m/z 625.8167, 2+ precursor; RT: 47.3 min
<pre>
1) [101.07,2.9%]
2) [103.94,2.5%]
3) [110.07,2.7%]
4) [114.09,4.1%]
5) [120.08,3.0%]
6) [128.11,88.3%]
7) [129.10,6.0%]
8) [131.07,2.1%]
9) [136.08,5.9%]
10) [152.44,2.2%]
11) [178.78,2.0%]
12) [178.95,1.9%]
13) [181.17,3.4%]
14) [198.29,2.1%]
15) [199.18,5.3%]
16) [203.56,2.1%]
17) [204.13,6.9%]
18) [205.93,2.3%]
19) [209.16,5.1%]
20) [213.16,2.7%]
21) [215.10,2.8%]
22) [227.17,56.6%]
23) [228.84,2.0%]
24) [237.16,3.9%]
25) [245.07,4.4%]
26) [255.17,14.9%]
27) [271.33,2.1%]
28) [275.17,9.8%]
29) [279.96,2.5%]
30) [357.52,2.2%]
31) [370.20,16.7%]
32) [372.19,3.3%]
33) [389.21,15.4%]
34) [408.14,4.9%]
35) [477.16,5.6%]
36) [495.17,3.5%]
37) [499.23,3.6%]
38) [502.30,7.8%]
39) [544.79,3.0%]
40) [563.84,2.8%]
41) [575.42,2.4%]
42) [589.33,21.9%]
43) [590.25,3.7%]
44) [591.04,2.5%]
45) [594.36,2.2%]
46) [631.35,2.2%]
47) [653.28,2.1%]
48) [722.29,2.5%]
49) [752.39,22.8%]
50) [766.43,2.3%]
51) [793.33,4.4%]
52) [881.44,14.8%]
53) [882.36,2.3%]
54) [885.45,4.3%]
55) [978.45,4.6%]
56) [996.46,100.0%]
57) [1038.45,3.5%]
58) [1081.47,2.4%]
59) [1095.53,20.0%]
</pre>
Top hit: [+42.0106]-LVDEYSLNAGK - 99%
Modified residues: acetylation on the N-terminus; Molecular formula: C55H87N13O20; Calculated mass: 1249.6190 Da; Explained intensity: 79%; Cleavages seen: 9 of 10; Protein's organism: Homo sapiens; Order not shown by the fragments: G10-K11
Peak identities:
  128.11 a1
  129.10 y1-H2O
  136.08 Y immonium
  204.13 y2
  227.17 a2
  237.16 b2-H2O
  245.07 int(DE)
  255.17 b2
  275.17 y3
  370.20 b3
  372.19 y4-NH3
  389.21 y4
  495.17 int(DEYS)
  502.30 y5
  589.33 y6
  752.39 y7
  881.44 y8
  978.45 y9-H2O
  996.46 y9
  1095.53 y10

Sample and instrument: Sampled organism(s): Homo sapiens. Protease for the digest: trypsin. The technique used to fragment the peptides was HCD.